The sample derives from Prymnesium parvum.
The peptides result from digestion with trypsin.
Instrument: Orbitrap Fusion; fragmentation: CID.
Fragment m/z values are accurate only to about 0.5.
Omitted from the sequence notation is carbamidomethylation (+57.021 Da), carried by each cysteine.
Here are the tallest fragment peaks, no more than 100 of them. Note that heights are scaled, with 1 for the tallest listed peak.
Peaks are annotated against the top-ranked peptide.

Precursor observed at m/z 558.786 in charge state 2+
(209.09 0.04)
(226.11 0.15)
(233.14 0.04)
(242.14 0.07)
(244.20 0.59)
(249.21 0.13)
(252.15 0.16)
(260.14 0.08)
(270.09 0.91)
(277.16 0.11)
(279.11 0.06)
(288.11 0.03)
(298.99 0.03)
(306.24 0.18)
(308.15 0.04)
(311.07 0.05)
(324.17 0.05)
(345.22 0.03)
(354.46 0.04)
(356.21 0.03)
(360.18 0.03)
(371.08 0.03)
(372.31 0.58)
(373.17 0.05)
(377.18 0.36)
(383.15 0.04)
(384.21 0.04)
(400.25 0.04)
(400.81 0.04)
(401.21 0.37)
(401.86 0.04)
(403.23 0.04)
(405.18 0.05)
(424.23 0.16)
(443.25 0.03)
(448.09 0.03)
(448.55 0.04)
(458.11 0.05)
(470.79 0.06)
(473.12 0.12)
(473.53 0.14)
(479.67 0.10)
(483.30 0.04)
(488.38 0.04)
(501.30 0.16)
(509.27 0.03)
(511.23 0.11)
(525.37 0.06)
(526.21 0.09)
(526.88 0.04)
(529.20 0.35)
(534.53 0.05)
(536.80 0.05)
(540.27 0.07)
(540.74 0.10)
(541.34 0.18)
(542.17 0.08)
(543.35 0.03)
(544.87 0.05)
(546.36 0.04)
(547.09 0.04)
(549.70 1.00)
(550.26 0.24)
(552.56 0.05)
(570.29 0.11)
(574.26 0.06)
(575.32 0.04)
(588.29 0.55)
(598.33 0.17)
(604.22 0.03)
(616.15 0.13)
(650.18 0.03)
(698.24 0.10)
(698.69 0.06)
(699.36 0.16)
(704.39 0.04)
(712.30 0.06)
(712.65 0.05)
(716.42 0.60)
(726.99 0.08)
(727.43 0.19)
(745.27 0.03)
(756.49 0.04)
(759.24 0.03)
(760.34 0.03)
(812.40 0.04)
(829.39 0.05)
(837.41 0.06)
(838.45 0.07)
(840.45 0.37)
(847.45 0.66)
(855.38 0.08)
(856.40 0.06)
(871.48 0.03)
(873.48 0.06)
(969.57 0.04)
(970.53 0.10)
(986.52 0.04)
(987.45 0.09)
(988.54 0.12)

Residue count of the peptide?
Number of residues: 9.

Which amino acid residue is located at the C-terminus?
K = lysine.

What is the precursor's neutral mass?
Computed: 1115.557 Da. Method: (m/z − 1.00728) × 2.

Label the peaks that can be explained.
  244.20 y2
  372.31 y3
  501.30 y4
  588.29 y5
  716.42 y6
  847.45 y7
  424.23 y7^2
  270.09 b2
  401.21 b3
  529.20 b4
  616.15 b5
  745.27 b6
  873.48 b7
  970.53 b8
  226.11 y2-H2O
  483.30 y4-H2O
  570.29 y5-H2O
  699.36 y6-NH3
  829.39 y7-H2O
  252.15 b2-H2O
  383.15 b3-H2O
  511.23 b4-H2O
  598.33 b5-H2O
  855.38 b7-H2O
  242.14 a2
  549.70 prec-H2O^2

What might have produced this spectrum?
1) [+27.9949]-LQMQSEKPK (confidence 90%)

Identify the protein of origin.
ADP/ATP translocase (E6Y2P6), residues 303 to 311; it is shared, with other genes numbering 2.

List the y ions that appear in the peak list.
y2, y3, y4, y5, y6 and y7.

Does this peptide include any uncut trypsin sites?
No, none.

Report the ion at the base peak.
The peak at m/z 549.70 is assigned to prec-H2O^2, which represents the whole peptide after loss of water.